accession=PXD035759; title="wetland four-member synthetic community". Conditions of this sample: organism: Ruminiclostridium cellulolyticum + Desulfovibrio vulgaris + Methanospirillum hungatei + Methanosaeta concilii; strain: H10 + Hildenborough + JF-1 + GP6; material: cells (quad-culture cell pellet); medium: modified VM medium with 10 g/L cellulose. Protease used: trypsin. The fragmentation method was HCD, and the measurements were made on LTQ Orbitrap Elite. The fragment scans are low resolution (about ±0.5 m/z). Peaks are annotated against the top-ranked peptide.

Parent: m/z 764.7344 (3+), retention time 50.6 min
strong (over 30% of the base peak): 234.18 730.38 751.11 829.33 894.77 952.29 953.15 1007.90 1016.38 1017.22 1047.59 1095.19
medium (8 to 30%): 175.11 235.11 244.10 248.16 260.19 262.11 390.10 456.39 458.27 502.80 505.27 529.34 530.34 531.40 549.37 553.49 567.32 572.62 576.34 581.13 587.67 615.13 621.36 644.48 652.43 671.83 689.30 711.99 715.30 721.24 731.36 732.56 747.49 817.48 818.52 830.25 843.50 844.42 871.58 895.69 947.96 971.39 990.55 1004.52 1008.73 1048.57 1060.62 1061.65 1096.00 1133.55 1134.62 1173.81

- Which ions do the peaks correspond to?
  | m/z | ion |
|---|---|
| 248.16 | y2 |
| 576.34 | y5 |
| 689.30 | y6 |
| 817.48 | y8 |
| 1060.62 | y10 |
| 1173.81 | y11 |
| 587.67 | y11++ |
| 751.11 | y14++ |
| 829.33 | y16++ |
| 894.77 | y17++ |
| 952.29 | y18++ |
| 1016.38 | y19++ |
| 262.11 | b2 |
| 390.10 | b3 |
| 505.27 | b4 |
| 234.18 | a2 |
| 1061.65 | y10 iso1 |

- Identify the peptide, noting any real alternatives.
  NFQDMGVTLLIDKGAINDVTK
Chance of being right: 0.99

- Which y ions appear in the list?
  y2, y5, y6, y8, y10, y11, y14, y16, y17, y18 and y19.

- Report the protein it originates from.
  Extracellular solute-binding protein family 1 (Ccel_2997, B8I8V9, Ruminiclostridium cellulolyticum), residues 378 to 398.